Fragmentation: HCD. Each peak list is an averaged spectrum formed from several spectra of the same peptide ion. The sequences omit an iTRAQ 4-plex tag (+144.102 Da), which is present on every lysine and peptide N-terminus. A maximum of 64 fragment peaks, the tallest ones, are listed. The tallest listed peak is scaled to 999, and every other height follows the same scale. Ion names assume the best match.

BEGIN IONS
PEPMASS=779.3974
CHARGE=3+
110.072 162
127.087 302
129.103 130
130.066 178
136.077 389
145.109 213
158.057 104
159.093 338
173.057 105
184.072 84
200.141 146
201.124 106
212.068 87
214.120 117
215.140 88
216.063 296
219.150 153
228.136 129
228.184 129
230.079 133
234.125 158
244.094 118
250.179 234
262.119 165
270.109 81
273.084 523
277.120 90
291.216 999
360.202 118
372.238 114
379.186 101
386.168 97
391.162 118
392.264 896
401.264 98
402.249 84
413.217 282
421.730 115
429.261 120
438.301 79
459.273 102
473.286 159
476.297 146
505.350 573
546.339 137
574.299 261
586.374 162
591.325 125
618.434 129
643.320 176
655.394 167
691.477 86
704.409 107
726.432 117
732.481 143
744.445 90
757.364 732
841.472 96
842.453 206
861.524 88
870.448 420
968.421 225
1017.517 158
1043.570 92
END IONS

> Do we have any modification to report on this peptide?
Yes (phosphorylation on S5).

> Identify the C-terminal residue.
Lysine [K].

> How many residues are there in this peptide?
Number of residues: 17.

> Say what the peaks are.
145.109 = tag ion | 291.216 = y1 | 372.238 = b2 | 391.162 = internal NFE | 392.264 = y2 | 459.273 = b3 | 505.350 = y3 | 574.299 = b4 | 618.434 = y4 | 643.320 = b5-H3PO4 | 732.481 = y5 | 757.364 = b6-H3PO4 | 861.524 = y6 | 870.448 = b7-H3PO4 | 968.421 = b7 | 1017.517 = b8-H3PO4

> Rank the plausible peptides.
#1 INSDS[Phospho]NIFVNFENIITK | 0.99

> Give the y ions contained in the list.
y1, y2, y3, y4, y5 and y6.